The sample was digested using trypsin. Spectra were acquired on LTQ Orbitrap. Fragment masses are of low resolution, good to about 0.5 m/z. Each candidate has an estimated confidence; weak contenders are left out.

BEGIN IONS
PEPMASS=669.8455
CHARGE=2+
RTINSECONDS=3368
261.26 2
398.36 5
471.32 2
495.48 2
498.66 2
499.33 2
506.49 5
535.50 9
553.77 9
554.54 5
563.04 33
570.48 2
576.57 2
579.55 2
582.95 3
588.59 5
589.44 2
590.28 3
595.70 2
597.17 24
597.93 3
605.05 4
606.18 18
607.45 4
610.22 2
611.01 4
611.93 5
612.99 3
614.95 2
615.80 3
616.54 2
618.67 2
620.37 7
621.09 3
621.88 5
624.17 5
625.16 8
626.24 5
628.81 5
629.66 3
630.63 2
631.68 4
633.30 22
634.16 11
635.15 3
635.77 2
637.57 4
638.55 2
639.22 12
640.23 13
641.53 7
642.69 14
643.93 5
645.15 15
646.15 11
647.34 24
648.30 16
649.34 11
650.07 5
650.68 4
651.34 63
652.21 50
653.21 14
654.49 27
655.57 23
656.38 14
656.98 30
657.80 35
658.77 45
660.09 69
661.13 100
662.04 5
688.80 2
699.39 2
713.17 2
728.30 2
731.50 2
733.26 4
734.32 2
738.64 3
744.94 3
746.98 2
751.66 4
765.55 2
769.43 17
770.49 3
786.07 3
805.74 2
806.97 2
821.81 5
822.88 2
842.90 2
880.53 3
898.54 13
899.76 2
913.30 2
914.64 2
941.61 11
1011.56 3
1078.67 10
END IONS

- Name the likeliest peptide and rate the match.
  VDLLEYAHHNK
ID confidence: almost certain, 99%

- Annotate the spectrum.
  261.26 y2
398.36 y3
535.50 y4
606.18 y5
769.43 y6
898.54 y7
1011.56 y8
563.04 y9^2
570.48 b5
941.61 b8
1078.67 b9
880.53 y7-18
661.13 p-18^2
770.49 y6 iso1